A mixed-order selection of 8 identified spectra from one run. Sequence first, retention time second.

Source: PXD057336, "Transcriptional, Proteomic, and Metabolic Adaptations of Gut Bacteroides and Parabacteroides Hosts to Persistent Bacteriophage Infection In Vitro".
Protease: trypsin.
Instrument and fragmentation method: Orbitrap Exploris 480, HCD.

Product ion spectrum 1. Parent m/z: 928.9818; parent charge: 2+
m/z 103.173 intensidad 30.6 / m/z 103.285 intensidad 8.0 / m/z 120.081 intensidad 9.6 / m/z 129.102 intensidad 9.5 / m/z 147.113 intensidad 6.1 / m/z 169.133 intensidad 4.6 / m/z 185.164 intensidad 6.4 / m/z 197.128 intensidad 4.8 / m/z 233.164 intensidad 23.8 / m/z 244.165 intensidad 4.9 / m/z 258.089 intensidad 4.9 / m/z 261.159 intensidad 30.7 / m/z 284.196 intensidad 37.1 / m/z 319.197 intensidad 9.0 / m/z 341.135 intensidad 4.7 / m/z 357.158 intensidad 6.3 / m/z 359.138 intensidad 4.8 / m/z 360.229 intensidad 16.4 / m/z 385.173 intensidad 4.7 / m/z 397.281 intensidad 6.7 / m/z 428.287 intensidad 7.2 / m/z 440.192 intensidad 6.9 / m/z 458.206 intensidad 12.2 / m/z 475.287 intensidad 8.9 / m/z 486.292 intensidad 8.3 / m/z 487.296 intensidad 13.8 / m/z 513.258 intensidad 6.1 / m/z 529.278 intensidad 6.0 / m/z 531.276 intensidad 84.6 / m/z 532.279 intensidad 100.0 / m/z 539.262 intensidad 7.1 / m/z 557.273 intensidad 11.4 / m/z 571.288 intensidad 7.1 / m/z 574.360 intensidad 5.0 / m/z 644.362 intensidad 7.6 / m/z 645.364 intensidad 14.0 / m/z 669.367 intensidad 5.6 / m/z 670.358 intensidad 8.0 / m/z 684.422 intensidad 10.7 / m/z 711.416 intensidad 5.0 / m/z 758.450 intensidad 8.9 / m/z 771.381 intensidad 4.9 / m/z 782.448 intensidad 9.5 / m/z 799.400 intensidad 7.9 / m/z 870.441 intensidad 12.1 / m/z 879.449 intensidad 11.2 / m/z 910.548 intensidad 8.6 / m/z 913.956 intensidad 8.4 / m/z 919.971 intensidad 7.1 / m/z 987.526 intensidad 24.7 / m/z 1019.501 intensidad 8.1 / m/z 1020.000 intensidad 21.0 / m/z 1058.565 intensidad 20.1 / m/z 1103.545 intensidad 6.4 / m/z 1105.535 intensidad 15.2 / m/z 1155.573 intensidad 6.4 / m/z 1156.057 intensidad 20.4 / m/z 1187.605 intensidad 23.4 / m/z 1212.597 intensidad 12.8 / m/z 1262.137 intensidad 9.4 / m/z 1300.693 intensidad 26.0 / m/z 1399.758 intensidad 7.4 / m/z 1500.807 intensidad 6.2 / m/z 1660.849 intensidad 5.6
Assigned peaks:
1300.693: y12
987.526: y9
1187.605: y11
1058.565: y10
458.206: b4
870.441: b8
557.273: b5
879.449: y16++
129.102: y1-H2O
475.287: y4
670.358: b6
799.400: b7
1399.758: y13
539.262: b5-H2O
919.971: prec-H2O++
571.288: int PC[Carbamidomethyl]TVI
440.192: b4-H2O
357.158: b3
1500.807: y14
147.113: y1
529.278: a5
1660.849: y15
574.360: y5
359.138: int PC[Carbamidomethyl]T
197.128: b2
169.133: a2
Proposed sequence: VPC[Carbamidomethyl]TVIEAGPC[Carbamidomethyl]VVTQVK
Confidence: 0.99
RT (min): 73.3

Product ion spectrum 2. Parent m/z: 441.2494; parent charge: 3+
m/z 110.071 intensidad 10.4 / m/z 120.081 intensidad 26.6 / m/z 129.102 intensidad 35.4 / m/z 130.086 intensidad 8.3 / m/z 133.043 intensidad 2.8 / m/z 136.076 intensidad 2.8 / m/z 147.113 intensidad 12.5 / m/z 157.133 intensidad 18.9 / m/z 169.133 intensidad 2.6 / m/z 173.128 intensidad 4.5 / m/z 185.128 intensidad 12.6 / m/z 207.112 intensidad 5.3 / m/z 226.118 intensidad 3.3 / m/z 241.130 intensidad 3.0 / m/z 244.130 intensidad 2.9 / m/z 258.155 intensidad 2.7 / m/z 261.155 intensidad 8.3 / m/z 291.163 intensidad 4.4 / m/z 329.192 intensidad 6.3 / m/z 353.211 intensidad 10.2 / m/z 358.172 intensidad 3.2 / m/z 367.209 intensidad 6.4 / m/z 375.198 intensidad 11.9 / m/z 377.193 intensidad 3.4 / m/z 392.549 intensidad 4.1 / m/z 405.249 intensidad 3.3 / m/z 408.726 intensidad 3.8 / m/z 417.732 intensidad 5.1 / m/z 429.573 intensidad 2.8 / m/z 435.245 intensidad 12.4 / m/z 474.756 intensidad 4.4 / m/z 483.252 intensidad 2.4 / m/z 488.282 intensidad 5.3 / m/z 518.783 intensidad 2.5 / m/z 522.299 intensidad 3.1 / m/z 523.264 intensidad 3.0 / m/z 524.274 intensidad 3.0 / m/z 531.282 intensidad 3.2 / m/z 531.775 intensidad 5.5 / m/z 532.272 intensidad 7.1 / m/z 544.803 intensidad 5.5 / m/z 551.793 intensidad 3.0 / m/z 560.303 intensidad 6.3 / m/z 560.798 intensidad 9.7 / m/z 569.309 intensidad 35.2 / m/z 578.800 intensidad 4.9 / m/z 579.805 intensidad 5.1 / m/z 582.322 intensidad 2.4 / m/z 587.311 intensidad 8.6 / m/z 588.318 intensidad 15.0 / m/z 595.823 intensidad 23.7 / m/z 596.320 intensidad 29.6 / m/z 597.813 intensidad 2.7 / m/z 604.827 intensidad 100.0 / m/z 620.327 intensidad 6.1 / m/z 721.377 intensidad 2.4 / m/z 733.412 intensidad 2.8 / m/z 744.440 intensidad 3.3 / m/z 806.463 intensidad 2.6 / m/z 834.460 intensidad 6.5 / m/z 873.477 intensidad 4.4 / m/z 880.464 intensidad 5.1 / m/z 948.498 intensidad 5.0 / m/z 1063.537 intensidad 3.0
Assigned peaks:
604.827: y11++
129.102: y1-H2O
569.309: y10++
596.320: y11-NH3++
595.823: y11-H2O++
157.133: a2
588.318: b11++
185.128: b2
147.113: y1
435.245: prec-H2O+++
375.198: y3
110.071: immonium H
560.798: y10-NH3++
261.155: y2
130.086: y1-NH3
834.460: b8
367.209: b7++
560.303: y10-H2O++
329.192: int ATR
488.282: y4
579.805: b11-NH3++
880.464: y8
417.732: b8++
408.726: b8-H2O++
358.172: y3-NH3
522.299: b5-NH3
244.130: y2-NH3
733.412: b7
258.155: int TR
806.463: a8
518.783: y9++
Proposed sequence: IATRPGHTINNK
Confidence: 0.99
RT (min): 34.8

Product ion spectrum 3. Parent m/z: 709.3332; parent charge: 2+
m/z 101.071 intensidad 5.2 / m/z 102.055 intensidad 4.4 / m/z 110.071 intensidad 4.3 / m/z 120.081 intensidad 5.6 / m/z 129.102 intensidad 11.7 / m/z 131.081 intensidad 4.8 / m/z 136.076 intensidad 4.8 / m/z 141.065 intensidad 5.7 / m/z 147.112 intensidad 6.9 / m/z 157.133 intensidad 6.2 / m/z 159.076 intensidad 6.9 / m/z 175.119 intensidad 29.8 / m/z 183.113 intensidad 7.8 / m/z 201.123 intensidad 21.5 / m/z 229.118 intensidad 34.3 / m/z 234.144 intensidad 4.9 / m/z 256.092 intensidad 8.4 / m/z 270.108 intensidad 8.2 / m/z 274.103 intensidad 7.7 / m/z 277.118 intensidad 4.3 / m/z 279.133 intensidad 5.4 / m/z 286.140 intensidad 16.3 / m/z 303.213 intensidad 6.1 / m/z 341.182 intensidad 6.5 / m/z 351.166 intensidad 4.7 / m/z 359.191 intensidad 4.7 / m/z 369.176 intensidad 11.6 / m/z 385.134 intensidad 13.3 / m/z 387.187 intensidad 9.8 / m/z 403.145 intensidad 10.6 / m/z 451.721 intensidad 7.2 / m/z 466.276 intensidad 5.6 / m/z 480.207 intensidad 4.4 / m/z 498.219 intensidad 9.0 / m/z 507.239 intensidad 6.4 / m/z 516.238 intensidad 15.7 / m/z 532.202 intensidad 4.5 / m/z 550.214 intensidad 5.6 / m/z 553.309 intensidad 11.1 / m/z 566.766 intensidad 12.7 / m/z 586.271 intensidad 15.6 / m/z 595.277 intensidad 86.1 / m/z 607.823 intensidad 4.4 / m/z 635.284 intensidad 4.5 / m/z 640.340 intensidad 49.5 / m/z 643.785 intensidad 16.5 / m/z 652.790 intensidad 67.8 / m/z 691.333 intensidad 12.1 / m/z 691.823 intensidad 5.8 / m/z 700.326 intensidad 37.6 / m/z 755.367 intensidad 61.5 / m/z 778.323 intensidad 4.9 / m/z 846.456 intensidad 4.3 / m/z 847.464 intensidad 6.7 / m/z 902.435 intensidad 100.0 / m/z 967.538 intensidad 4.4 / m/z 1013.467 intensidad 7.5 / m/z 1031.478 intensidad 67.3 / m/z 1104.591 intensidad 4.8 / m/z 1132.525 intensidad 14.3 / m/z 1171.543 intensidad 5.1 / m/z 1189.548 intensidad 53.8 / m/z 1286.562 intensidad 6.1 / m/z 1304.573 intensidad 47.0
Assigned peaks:
902.435: y7
595.277: y10++
652.790: y11++
1031.478: y8
755.367: y6
1189.548: y10
640.340: y5
1304.573: y11
700.326: prec-H2O++
229.118: b2
175.119: y1
201.123: a2
643.785: y11-H2O++
286.140: b3
586.271: y10-H2O++
1132.525: y9
566.766: y9++
369.176: b4-H2O
553.309: y4
403.145: int DGTE
387.187: b4
498.219: b5-H2O
256.092: int DGT-H2O
274.103: int DGT
1013.467: y8-H2O
451.721: y7++
159.076: int GT
507.239: y8-H2O++
303.213: y2
1286.562: y11-H2O
141.065: int GT-H2O
120.081: immonium F
466.276: y3
1171.543: y10-H2O
778.323: b7
131.081: int GT-CO
136.076: immonium Y
359.191: a4
102.055: immonium E
277.118: int EF
Proposed sequence: IDGTEFDSSYKR
Confidence: 0.99
RT (min): 59.6

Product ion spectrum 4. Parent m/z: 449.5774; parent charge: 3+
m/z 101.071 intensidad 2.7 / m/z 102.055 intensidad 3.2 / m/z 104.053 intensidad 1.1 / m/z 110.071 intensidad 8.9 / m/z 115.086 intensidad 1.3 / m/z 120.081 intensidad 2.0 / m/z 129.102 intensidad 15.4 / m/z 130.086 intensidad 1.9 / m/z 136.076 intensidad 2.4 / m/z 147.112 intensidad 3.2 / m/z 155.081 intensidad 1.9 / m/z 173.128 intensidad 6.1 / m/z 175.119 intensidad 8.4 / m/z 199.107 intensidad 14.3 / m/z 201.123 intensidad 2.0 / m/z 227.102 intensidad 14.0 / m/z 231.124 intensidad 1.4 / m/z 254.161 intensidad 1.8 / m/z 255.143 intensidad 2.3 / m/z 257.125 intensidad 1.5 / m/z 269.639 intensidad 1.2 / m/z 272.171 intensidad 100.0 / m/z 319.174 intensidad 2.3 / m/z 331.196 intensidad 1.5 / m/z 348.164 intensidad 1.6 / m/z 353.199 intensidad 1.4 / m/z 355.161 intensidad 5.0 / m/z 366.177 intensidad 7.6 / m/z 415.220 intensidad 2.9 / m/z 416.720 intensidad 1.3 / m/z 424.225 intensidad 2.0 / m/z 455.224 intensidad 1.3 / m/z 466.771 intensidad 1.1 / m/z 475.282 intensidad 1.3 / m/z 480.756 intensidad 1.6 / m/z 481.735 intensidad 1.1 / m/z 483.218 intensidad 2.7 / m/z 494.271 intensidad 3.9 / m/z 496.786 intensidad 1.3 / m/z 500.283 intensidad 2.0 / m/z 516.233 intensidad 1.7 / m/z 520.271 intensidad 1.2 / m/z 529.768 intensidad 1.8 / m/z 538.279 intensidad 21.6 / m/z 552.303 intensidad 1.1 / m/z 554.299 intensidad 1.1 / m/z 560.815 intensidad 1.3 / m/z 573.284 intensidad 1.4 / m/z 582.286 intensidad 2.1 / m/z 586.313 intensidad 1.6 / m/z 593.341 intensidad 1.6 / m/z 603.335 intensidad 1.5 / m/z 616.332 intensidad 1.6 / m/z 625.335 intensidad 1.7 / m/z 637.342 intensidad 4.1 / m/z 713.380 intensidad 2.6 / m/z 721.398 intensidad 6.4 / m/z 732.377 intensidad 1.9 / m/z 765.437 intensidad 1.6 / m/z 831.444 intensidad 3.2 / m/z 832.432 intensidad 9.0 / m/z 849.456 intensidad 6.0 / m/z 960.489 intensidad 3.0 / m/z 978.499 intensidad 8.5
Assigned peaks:
272.171: y2
538.279: b10++
199.107: a2
227.102: b2
110.071: immonium H
175.119: y1
366.177: int HID
355.161: b3
637.342: y5
494.271: int KHID
102.055: immonium E
415.220: b8-H2O++
483.218: b5
101.071: immonium Q
255.143: y2-NH3
319.174: y5++
582.286: b6
500.283: y4
424.225: b8++
254.161: y2-H2O
529.768: b10-NH3++
625.335: y11++
765.437: y6
616.332: y11-H2O++
257.125: int QGA
496.786: y9++
560.815: y10++
455.224: a5
552.303: y10-NH3++
Proposed sequence: PEQGAVKHIDPR
Confidence: 0.99
RT (min): 38.9

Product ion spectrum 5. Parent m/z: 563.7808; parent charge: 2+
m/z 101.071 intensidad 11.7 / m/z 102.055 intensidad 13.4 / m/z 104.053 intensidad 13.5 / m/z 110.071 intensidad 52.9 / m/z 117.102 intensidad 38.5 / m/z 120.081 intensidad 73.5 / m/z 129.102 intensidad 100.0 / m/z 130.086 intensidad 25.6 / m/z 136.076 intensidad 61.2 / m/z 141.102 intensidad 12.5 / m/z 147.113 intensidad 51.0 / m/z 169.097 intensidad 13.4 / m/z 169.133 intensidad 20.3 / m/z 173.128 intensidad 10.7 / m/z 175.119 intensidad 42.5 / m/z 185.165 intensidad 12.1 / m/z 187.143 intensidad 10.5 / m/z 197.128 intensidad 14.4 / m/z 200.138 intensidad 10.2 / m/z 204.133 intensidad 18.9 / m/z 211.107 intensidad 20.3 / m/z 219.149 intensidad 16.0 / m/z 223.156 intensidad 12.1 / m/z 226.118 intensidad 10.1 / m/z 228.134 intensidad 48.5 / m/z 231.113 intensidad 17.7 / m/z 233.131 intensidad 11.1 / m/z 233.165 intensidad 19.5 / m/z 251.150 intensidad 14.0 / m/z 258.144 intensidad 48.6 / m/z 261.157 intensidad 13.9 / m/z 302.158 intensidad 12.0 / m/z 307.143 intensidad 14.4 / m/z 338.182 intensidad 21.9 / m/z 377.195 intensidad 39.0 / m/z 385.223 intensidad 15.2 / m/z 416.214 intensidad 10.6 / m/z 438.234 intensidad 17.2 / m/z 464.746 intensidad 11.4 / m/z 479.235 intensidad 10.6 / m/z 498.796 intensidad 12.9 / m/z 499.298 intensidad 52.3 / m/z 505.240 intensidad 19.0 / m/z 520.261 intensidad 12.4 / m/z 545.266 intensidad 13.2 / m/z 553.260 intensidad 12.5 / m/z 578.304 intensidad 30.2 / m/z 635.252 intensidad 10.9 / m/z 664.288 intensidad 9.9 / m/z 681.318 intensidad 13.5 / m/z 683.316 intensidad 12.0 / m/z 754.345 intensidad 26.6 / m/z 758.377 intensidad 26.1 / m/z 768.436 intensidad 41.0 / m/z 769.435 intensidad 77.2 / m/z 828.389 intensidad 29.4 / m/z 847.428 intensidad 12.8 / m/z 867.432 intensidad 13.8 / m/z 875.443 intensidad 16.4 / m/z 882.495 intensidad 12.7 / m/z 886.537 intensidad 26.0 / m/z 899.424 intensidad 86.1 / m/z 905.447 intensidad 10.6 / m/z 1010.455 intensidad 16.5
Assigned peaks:
129.102: y1-H2O
899.424: y8
120.081: immonium F
147.113: y1
228.134: b2
828.389: y7
130.086: y1-NH3
211.107: b2-NH3
505.240: y9-H2O++
438.234: y4
1010.455: y9-NH3
681.318: y6
553.260: y5
101.071: immonium Q
200.138: a2
664.288: y6-NH3
Proposed sequence: VQAFQN[Deamidated]GSFK
Confidence: 0.99
RT (min): 51.2

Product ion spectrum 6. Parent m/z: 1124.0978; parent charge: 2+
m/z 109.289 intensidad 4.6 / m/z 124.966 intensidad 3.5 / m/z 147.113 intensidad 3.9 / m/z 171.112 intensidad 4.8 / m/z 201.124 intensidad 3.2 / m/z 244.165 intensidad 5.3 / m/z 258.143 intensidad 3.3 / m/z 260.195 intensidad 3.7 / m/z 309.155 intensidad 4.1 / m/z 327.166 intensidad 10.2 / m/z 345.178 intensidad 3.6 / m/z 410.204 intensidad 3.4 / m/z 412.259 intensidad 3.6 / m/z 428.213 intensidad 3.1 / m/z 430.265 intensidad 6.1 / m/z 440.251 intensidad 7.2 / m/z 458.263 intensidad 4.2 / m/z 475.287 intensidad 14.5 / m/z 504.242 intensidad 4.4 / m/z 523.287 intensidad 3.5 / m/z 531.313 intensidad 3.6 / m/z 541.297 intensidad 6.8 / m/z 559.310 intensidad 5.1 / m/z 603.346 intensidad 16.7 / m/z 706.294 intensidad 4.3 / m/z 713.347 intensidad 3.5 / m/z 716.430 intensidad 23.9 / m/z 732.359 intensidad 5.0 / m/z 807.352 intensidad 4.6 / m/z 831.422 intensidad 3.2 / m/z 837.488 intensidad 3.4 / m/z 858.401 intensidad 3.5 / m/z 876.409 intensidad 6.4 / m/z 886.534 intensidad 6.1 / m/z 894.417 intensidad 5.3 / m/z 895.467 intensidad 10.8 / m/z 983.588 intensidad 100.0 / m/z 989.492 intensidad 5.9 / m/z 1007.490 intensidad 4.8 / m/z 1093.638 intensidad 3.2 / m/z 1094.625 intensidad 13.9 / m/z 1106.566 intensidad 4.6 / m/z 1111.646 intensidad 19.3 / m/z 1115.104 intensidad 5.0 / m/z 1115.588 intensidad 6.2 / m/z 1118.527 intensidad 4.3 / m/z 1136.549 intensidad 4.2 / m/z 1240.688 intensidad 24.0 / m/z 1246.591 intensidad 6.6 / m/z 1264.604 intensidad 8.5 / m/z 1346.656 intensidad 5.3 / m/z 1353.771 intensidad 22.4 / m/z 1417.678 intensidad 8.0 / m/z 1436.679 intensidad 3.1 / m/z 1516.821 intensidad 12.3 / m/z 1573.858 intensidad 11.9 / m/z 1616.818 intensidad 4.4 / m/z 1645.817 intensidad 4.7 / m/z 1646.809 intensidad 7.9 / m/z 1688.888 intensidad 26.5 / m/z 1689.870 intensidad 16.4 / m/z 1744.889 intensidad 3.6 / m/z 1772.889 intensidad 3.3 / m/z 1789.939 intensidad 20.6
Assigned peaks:
983.588: y9
1688.888: y15
1240.688: y11
716.430: y6
1353.771: y12
1789.939: y16
1111.646: y10
603.346: y5
475.287: y4
1094.625: y10-NH3
1516.821: y13
1573.858: y14
895.467: y16++
327.166: b4-H2O
1264.604: b12
440.251: b5-H2O
541.297: b6-H2O
1246.591: b12-H2O
876.409: b9-H2O
1115.588: prec-NH3++
886.534: y8
430.265: a5
989.492: b10-H2O
894.417: b9
559.310: b6
1115.104: prec-H2O++
1007.490: b10
171.112: b2
1118.527: b11-H2O
458.263: b5
1136.549: b11
147.113: y1
260.195: y2
531.313: a6
345.178: b4
713.347: b8-H2O
1772.889: b17
258.143: b3
201.124: int LS
1093.638: y10-H2O
Proposed sequence: GLSSLTN[Deamidated]GYLEQPGIIQSQLK
Confidence: 0.99
RT (min): 94.7

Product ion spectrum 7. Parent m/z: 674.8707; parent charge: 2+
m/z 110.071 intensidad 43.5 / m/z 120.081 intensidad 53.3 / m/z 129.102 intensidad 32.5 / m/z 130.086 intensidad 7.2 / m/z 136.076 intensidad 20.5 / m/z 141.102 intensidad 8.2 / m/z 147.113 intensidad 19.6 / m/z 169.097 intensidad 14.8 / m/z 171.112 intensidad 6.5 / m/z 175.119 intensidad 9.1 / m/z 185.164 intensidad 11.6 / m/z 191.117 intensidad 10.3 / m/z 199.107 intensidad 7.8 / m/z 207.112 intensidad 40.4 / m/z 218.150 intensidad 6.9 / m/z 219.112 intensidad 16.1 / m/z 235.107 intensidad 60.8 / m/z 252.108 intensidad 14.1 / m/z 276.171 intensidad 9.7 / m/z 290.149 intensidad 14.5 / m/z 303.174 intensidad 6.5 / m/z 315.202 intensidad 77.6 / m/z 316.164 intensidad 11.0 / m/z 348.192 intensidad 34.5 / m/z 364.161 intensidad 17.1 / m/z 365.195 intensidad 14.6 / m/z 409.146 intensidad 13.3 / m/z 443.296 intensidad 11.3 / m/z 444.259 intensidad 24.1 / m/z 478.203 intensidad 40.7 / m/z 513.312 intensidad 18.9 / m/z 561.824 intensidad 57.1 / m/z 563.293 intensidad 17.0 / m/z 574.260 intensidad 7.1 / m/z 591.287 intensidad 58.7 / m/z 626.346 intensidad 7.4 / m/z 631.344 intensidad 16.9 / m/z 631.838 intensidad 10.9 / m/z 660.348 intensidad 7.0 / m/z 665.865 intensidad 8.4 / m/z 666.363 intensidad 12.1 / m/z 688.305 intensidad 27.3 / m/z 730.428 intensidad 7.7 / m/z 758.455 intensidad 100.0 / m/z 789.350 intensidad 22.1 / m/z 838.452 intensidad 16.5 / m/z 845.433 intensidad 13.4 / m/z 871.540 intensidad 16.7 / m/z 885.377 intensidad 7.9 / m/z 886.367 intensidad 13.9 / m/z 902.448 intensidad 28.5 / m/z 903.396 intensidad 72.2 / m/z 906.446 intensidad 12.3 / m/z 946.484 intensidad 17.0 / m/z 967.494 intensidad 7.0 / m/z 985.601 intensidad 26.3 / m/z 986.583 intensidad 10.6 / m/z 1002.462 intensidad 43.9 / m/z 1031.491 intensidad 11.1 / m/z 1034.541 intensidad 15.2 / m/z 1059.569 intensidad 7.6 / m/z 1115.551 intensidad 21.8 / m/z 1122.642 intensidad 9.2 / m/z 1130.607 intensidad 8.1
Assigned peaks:
758.455: y7
315.202: y3
591.287: b5
561.824: y10++
120.081: immonium F
110.071: immonium H
478.203: b4
129.102: y1-H2O
444.259: int PAFK
147.113: y1
364.161: b3
563.293: a5
871.540: y8
219.112: int AF
1034.541: b9
169.097: int PA
365.195: int HNI
252.108: int HN
906.446: b8
666.363: prec-NH3++
443.296: y4
316.164: int PAF
191.117: int AF-CO
276.171: int FK
1122.642: y10
665.865: prec-H2O++
141.102: int PA-CO
199.107: a2
626.346: y11++
130.086: y1-NH3
574.260: b5-NH3
218.150: y2
Proposed sequence: PEHNIPAFKPAK
Confidence: 0.99
RT (min): 63.9

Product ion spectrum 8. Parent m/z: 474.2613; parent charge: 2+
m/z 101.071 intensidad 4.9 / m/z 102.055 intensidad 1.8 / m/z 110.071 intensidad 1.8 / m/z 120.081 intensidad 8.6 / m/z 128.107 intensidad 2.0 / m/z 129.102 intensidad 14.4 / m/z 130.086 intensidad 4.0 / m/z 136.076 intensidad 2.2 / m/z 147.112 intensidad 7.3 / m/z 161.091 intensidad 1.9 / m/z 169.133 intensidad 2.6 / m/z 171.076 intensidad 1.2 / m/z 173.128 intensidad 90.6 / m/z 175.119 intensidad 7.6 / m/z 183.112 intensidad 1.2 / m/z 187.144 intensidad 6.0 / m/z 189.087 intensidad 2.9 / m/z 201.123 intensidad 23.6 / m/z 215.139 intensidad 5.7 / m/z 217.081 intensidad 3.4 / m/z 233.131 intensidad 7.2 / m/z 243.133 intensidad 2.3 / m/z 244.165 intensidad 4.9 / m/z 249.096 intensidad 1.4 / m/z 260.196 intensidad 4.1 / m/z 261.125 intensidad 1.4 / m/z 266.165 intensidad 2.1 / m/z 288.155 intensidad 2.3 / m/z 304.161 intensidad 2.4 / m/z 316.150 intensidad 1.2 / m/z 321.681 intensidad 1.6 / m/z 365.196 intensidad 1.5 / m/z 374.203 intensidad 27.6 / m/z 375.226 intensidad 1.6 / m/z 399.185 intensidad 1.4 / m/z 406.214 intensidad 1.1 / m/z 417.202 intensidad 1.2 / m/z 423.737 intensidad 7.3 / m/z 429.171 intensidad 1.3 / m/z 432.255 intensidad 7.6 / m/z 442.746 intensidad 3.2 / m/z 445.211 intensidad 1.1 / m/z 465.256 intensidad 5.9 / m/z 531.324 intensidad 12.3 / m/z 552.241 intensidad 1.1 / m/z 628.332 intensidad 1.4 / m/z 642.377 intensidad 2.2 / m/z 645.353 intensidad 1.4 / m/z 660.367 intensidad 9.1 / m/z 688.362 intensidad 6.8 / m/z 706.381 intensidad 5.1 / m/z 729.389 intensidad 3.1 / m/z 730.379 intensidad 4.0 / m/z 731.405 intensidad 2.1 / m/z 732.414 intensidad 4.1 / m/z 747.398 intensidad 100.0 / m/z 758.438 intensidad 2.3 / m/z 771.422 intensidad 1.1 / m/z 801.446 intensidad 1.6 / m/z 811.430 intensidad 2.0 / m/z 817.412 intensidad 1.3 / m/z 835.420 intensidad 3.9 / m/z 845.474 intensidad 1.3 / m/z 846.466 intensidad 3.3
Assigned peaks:
747.398: y6
173.128: a2
374.203: y6++
201.123: b2
531.324: y4
660.367: y5
175.119: y1
432.255: y3
423.737: y7++
465.256: prec-H2O++
730.379: y6-NH3
217.081: int SE
846.466: y7
729.389: y6-H2O
189.087: int SE-CO
304.161: y2
288.155: b3
266.165: y4++
102.055: immonium E
321.681: y5-H2O++
365.196: y6-H2O++
399.185: b4-H2O
316.150: int VSE
183.112: b2-H2O
Proposed sequence: TVSEVKER
Confidence: 0.99
RT (min): 43.7